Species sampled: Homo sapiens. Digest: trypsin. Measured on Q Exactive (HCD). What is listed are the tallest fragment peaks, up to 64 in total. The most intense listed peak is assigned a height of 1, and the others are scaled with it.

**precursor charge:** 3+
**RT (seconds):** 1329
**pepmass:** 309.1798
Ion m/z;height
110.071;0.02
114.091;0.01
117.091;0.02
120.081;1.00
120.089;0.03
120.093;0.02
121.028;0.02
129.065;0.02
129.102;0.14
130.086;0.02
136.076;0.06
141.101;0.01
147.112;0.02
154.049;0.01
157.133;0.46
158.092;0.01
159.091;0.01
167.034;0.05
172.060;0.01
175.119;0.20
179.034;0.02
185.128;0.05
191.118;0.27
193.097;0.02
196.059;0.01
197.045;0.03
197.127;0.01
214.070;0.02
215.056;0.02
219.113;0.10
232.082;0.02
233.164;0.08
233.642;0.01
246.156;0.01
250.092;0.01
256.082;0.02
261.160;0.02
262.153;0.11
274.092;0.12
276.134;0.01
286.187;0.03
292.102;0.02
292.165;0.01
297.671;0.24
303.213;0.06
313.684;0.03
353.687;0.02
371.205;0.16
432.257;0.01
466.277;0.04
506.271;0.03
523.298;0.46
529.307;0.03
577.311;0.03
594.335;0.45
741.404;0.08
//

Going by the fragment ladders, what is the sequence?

The precursor's neutral mass is 924.518 Da, given m/z 309.1798 and charge 3+.

Start at 19.018 (water plus a proton) and follow the y series from the C-terminus:
y1 175.119: +156.101 = R
y2 303.213: +128.094 = K
y3 466.277: +163.064 = Y
y4 523.298: +57.021 = G
y5 594.335: +71.037 = A
y6 741.404: +147.069 = F
Last y -> MH+ (whole peptide): 184.12 = a gap consistent with A + L/I

These singly charged ions give only part of the sequence: [184.12 Da]FAGYKR.

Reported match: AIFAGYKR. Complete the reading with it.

Gap 184.12 -> AI (184.121)
Its calculated mass is 924.518 Da, and the precursor gives 924.518.

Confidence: 99%
Peak identities: 175.119 y1; 303.213 y2; 466.277 y3; 233.642 y3^2+; 523.298 y4; 262.153 y4^2+; 594.335 y5; 297.671 y5^2+; 741.404 y6; 371.205 y6^2+; 185.128 b2; 158.092 y1-NH3; 286.187 y2-NH3; 506.271 y4-NH3; 577.311 y5-NH3; 157.133 a2; 129.065 int AG; 191.118 int FA-CO; 219.113 int FA; 233.164 int IF-CO; 261.160 int IF; 276.134 int FAG; 292.165 int YK; 120.081 imm. F; 136.076 imm. Y